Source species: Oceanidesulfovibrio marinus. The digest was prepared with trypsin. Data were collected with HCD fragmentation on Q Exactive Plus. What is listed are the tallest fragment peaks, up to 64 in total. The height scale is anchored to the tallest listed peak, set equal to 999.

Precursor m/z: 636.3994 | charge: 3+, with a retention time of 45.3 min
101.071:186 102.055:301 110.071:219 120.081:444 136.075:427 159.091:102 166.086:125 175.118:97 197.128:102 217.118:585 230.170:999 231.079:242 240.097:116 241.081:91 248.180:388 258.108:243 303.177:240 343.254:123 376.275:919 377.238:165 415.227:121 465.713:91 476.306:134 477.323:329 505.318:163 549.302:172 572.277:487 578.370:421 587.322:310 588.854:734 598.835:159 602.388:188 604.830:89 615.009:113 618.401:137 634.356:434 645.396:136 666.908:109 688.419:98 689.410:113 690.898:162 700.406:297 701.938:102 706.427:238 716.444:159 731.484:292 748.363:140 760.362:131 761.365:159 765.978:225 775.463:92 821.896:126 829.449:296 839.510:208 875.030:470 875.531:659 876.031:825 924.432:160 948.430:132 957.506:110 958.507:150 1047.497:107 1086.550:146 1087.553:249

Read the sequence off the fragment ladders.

Precursor m/z = 636.3994, charge = 3+, neutral mass = 1906.176 Da.

y ladder from the C-terminus, baseline water + proton = 19.018:
y1 376.275: +357.257 = K(+229.16)
y2 505.318: +129.043 = E
y3 618.401: +113.083 = L/I
y4 731.484: +113.083 = L/I
Step from the last y ion to MH+: 1175.70 = an unassigned stretch

The b ladder begins at 1.007 (a proton) and is read from the N-terminus:
b1 377.238: +376.231 = F with the terminal +229.16
b2 476.306: +99.068 = V

Across the two ladders, b 476.306 to the complement of y 731.484: 700.40 = an unassigned stretch

The steps fix [TMT6plex]-FV[700.40 Da]LLEK[TMT6plex], where a mass stands for residues that they leave open. Read L as L or I.

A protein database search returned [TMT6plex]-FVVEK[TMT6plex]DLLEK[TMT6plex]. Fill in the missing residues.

The gap of 700.40 is VEK[TMT6plex]D, calculated 700.396.
Whole peptide: calculated 1906.175 Da, measured 1906.176.

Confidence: 99%
What each peak is: 376.28: y1, 505.32: y2, 618.40: y3, 731.48: y4, 602.39: y6++, 666.91: y7++, 716.44: y8++, 765.98: y9++, 377.24: b1, 476.31: b2, 588.85: b6++, 645.40: b7++, 701.94: b8++, 102.06: imm E, 120.08: imm F, 230.17: intact tag
Probably mixed in: [TMT6plex]-IEDLEQELQTTK[TMT6plex] (3+), giving 477.32: y2, 578.37: y3, 587.32: b3, 700.41: b4, 706.43: y4, 829.45: b5, 957.51: b6, 1086.55: b7